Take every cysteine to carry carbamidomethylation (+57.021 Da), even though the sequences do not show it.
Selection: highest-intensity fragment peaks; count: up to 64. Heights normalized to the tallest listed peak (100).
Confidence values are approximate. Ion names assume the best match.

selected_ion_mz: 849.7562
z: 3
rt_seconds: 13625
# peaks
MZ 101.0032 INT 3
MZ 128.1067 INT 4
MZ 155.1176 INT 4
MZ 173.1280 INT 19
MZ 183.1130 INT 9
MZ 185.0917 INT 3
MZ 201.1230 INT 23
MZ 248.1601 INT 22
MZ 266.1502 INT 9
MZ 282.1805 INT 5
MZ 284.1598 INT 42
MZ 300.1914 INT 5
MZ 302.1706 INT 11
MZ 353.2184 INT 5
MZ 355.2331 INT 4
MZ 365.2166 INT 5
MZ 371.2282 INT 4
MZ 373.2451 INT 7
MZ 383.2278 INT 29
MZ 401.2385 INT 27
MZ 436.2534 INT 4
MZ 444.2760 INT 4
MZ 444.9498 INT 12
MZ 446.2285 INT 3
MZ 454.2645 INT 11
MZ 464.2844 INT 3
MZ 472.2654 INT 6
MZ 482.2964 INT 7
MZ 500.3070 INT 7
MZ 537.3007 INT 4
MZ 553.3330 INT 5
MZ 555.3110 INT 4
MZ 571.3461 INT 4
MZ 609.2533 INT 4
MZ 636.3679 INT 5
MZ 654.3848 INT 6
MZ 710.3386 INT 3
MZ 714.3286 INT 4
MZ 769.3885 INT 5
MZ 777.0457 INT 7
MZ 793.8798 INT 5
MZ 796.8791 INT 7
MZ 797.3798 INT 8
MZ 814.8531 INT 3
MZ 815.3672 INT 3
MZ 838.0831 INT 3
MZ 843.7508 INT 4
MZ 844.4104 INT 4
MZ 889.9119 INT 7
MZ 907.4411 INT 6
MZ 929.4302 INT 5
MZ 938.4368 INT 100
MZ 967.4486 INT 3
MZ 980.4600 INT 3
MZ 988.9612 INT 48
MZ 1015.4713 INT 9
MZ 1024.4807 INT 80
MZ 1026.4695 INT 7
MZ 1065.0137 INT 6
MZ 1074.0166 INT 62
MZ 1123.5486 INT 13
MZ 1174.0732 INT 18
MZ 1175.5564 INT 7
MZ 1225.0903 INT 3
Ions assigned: y2 +TK (248.1601) | y6 (714.3286) | y14++ (796.8791) | y16++ +GQ[Deamidated] (889.9119) | y17++ +P (938.4368) | y18++ +T (988.9612) | y19++ +A (1024.4807) | y20++ +V (1074.0166) | y21++ +V (1123.5486) | y22++ +T (1174.0732) | b2 +VT (201.1230) | b3 +T (302.1706) | b4 +V (401.2385) | b5 +V (500.3070) | b6 +A (571.3461) | y4-H2O (446.2285) | y17-H2O++ (929.4302) | y19-H2O++ (1015.4713) | y20-H2O++ (1065.0137) | b2-H2O (183.1130) | b3-H2O (284.1598) | b4-H2O (383.2278) | b5-H2O (482.2964) | b6-H2O (553.3330) | b7-H2O (654.3848) | a2 (173.1280) | a4 (373.2451) | precursor-H2O+++ (843.7508) | TVV-H2O internal (282.1805) | TVV internal (300.1914) | TVVA internal (371.2282) | y14++ isotope (797.3798)
Leading candidate: VTTVVATPGQ[Deamidated]GPDRPQEVSYTDTK
Assignment confidence: favoured, 70%
Other possibilities: VTTVVATPGQGPDRPQ[Deamidated]EVSYTDTK (outside chance, 20%)
Positional isomers that this scan does not fully resolve.
From protein: Glycogen synthase kinase-3 beta (GSK3B, P49841)
Protein positions: 37-60
Neutral mass: 2546.247 Da

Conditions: Sample origin: Homo sapiens. Experimental condition: extract: multidrug inhibitor bead kinase enrichment; method: 2 m monolithic silica-C18 column, Q Exactive. The proteins had been digested by trypsin. Frag. method: HCD.